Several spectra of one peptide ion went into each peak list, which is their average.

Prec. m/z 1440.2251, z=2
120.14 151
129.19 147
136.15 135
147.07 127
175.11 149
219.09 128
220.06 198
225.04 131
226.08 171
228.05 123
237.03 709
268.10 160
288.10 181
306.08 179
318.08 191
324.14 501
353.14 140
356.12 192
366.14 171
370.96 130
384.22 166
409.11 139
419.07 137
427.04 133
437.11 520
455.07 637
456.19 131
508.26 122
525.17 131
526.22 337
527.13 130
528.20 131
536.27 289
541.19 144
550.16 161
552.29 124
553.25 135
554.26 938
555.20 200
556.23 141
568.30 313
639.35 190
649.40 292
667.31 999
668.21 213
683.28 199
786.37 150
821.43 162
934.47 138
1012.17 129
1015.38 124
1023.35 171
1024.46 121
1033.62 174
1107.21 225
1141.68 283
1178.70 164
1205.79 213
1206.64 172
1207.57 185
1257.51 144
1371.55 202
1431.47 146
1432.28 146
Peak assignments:
- 175.11: y1
- 288.10: y2
- 552.29: y4
- 683.28: y5
- 1023.35: y9
- 1257.51: y11
- 1371.55: y12
- 786.37: y14²⁺
- 1107.21: y21²⁺
- 237.03: b2
- 324.14: b3
- 455.07: b4
- 554.26: b5
- 667.31: b6
- 821.43: b8
- 934.47: b9
- 1033.62: b10
- 1207.57: b12
- 219.09: b2-H2O
- 306.08: b3-H2O
- 437.11: b4-H2O
- 536.27: b5-H2O
- 526.22: a5
- 639.35: a6
- 120.14: immonium F
- 136.15: immonium Y
- 456.19: b4 M+1
- 555.20: b5 M+1
- 668.21: b6 M+1
- 1024.46: y9 M+1
Putative peptide: VHSMVLPGLVSSTSINFSGPGEMYTLR
Reliability: firm
Mods: none | Elemental formula: C127H203N33O39S2 | Monoisotopic mass: 2878.4357 Da | Matched intensity: 61% | Bond coverage: 17 of 26

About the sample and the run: Sample source (organism): Zea mays. Precursor fragmentation: HCD. MS2 resolution: low (0.5 m/z tolerance).